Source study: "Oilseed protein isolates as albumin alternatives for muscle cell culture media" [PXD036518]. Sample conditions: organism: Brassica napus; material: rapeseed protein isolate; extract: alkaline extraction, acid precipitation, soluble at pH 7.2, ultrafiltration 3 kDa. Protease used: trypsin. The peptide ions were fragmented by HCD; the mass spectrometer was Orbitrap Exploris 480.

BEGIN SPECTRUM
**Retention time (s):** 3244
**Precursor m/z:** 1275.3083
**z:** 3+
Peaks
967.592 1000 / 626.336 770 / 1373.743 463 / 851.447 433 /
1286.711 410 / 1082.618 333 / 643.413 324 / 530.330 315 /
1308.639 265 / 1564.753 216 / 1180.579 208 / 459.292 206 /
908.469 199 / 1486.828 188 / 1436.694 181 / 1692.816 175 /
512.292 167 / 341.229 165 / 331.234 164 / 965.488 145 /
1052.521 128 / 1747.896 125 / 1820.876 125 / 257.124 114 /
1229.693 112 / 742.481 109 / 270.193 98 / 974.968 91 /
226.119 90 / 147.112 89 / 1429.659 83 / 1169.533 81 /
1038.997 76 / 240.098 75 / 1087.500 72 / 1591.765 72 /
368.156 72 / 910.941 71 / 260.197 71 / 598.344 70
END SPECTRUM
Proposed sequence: RLAGNNPQGGSQQQQQQQQNM(ox)LSGFDPQVLAQALK
Confidence: very strong
Close rivals: n/a
Error: +5.5 ppm
Explained intensity: 96%
Cleavages seen: 29 of 34
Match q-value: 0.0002
Precursor neutral mass: 3822.903 Da
Termini: one end was not made by the enzyme
Assigned peaks:
147.112 → y1
260.197 → y2
331.234 → y3
459.292 → y4
530.330 → y5
643.413 → y6
742.481 → y7
967.592 → y9
1082.618 → y10
1229.693 → y11
1286.711 → y12
1373.743 → y13
1486.828 → y14
1747.896 → y16
270.193 → b2
341.229 → b3
512.292 → b5
626.336 → b6
851.447 → b8
908.469 → b9
965.488 → b10
1052.521 → b11
1180.579 → b12
1308.639 → b13
1436.694 → b14
1564.753 → b15
1692.816 → b16
1820.876 → b17
910.941 → b17(2+)
974.968 → b18(2+)
1038.997 → b19(2+)
1169.533 → b21(2+)
1087.500 → b20-NH3(2+)
598.344 → a6
226.119 → int PQ
257.124 → int QQ